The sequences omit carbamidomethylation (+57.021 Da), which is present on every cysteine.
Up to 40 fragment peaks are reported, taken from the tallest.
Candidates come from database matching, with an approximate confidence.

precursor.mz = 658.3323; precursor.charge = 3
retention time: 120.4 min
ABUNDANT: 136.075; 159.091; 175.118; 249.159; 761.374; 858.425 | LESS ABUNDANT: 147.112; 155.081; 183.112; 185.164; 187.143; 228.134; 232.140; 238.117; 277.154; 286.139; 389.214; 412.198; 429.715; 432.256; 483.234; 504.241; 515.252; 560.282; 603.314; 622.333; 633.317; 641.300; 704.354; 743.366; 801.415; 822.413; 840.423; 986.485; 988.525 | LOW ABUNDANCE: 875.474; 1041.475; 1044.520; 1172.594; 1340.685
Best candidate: YLVGAEPAWGAPGTVDVDR - firm
Modified residues: none
Elemental formula: C89H133N23O28
Explained intensity: 80%
Source protein: Mitochondrial-processing peptidase subunit alpha (Pmpca, Q9DC61)
Species: Mus musculus
Precursor neutral mass: 1971.975 Da
Assigned peaks: 136.075 = immonium Y, 155.081 = int PG, 159.091 = immonium W, 175.118 = y1, 228.134 = int VGA, 249.159 = a2, 277.154 = b2, 389.214 = y3, 412.198 = int PAWG, 429.715 = y8^2, 483.234 = int PAWGA, 504.241 = y4, 603.314 = y5, 633.317 = b6, 704.354 = y6, 743.366 = y7-H2O, 761.374 = y7, 801.415 = b8, 840.423 = y8-H2O, 858.425 = y8, 986.485 = y10, 1044.520 = b10, 1340.685 = y13

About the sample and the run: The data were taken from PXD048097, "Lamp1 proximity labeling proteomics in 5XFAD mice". The sample is from Mus musculus. For digestion, trypsin was used. The fragmentation method was HCD, and the measurements were made on Q Exactive.